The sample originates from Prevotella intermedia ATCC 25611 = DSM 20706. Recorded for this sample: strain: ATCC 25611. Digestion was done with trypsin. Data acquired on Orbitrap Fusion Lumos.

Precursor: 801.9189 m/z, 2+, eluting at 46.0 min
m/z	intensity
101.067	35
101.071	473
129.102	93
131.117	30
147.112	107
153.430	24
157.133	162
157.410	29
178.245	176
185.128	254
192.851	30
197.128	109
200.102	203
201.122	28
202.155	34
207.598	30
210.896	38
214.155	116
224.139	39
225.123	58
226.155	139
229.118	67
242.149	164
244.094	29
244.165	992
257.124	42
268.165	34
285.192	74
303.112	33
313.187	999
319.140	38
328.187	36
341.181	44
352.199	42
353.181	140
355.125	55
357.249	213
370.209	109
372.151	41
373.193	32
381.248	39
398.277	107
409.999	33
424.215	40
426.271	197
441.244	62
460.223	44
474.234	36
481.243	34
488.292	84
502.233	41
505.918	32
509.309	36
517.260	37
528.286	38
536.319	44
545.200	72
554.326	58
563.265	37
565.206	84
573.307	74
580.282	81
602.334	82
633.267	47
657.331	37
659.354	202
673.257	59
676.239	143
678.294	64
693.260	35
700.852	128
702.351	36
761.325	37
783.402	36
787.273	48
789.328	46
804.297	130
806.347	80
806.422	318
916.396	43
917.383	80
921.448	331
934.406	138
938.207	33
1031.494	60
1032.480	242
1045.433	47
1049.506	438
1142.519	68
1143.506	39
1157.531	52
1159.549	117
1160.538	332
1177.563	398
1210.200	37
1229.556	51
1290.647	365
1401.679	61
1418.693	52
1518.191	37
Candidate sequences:
1. LAQLQQDFGNMLPK, 99%
Elemental formula: C71H115N19O21S | Monoisotopic mass: 1601.8236 Da | Backbone bonds with an ion: 12 of 13 | Observed mass: 1601.823 Da | Residues the ladder does not order: L1-A2
Peak identities:
101.07,imm Q
129.10,y1-H2O
147.11,y1
157.13,a2
185.13,b2
200.10,int. AQ
214.16,int. QL-CO
226.16,y2-H2O
242.15,int. QL
244.09,int. QD
244.17,y2
257.12,int. QQ
285.19,a3
303.11,int. GNM
313.19,b3
319.14,int. FGN
357.25,y3
370.21,int. QLQ
372.15,int. QQD
398.28,a4
426.27,b4
441.24,int. AQLQ
488.29,y4
536.32,b5-H2O
554.33,b5
580.28,y10-H2O 2+
602.33,y5
659.35,y6
700.85,y12-H2O 2+
806.42,y7
921.45,y8
1031.49,y9-H2O
1032.48,y9-NH3
1049.51,y9
1159.55,y10-H2O
1160.54,y10-NH3
1177.56,y10
1229.56,b11-NH3
1290.65,y11
1401.68,y12-NH3